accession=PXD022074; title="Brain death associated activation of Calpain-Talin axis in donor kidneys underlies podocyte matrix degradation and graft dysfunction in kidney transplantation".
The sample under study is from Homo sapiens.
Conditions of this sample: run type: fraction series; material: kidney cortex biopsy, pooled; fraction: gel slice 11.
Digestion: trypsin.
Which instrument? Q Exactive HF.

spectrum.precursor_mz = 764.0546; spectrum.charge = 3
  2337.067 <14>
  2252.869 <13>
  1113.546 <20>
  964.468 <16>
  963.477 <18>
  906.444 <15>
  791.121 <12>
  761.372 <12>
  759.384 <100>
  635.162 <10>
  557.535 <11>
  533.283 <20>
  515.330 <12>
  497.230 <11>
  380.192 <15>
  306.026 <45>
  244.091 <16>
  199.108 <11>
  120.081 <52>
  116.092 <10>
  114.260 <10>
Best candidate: DAGLAVRDVSELTGFPEMLGGR
Confidence in the match: high
Close rivals: nothing close
Monoisotopic mass: 2289.1423 Da; Error: -0.2 ppm; Share of listed intensity explained: 54%; Backbone bonds with an ion: 5 of 21; Species: Homo sapiens
Ions assigned: {"y5": 533.283, "y7": 759.384, "y7^2": 380.192, "y8": 906.444, "b3": 244.091, "b11": 1113.546, "imm(F)": 120.081}